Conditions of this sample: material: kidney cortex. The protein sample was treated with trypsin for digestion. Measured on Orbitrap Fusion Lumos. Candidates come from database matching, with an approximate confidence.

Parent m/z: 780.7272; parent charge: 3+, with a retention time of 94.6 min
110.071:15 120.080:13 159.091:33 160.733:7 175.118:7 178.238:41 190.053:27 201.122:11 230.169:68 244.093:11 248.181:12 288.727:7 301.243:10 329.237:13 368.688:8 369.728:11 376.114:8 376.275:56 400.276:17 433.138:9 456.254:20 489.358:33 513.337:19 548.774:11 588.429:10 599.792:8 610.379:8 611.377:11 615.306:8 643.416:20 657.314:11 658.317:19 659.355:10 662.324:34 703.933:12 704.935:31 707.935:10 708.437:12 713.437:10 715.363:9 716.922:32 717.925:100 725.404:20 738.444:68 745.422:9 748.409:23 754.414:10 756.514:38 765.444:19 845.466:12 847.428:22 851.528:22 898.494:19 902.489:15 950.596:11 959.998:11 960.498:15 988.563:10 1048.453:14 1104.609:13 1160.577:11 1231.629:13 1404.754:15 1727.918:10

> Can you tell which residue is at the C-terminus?
K (lysine).

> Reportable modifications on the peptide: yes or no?
Yes. Modification list: acetylation on the N-terminus, oxidation on M1 and a TMT 6/10/11-plex tag on K19.

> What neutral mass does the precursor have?
Taking the proton mass 1.00728 off the m/z and then multiplying by 3 gives 2339.160 Da.

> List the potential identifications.
[Acetyl]-M[Oxidation]EGGASLEPETTEVLPQHK[TMT6plex] - 0.99

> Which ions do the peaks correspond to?
110.07 Imm-H, 190.05 b(1), 230.17 whole tag, 244.09 internal EGG, 369.73 y(4)++, 376.11 b(3), 376.28 y(1), 433.14 b(4), 513.34 y(2), 738.44 y(4), 754.41 y(11)++, 851.53 y(5), 950.60 y(6)

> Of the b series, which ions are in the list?
b1, b3 and b4.